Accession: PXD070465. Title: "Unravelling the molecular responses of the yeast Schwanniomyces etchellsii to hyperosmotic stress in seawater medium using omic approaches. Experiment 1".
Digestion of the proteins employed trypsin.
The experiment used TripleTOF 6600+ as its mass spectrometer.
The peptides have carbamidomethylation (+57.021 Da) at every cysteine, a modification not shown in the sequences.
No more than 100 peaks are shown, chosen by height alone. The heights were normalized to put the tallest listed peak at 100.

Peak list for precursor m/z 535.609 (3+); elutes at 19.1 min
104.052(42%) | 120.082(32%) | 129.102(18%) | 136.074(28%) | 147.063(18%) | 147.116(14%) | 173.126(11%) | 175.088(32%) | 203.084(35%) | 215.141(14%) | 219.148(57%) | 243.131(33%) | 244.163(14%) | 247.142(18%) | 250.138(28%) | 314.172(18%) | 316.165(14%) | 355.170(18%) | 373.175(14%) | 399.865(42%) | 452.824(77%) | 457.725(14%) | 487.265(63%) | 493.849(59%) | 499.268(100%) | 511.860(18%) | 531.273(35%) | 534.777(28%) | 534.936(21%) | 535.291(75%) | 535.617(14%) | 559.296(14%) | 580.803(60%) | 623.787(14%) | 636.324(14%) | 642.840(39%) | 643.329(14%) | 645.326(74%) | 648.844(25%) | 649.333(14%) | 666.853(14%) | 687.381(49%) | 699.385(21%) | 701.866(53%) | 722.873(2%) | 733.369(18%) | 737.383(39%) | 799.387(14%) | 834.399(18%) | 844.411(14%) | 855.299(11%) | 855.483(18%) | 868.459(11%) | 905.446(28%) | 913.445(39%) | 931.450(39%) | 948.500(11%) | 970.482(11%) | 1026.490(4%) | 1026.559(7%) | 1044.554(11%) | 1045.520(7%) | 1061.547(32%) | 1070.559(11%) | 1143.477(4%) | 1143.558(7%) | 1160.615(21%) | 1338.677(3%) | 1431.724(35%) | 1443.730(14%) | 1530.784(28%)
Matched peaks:
y6	733.369
y7 +T	834.399
y8 +A	905.446
y10 +GV	1061.547
y10++	531.273
y11 +V	1160.615
y11++	580.803
y12++ +E	645.326
y13++ +L	701.866
y14++ +A	737.383
b2 +MA	203.084
b3 +L	316.165
y1-H2O	129.102
y11-NH3	1143.558
y12-H2O++	636.324
a2	175.088
internal ALE	314.172
immonium M	104.052
immonium F	120.082
Proposed sequence: MALEVGVATHTFNSK
How sure: 99%
Modifications: none
Formula: C70H113N19O22S
Theoretical neutral mass: 1603.8028 Da
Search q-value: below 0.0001
Measured neutral mass: 1603.805 Da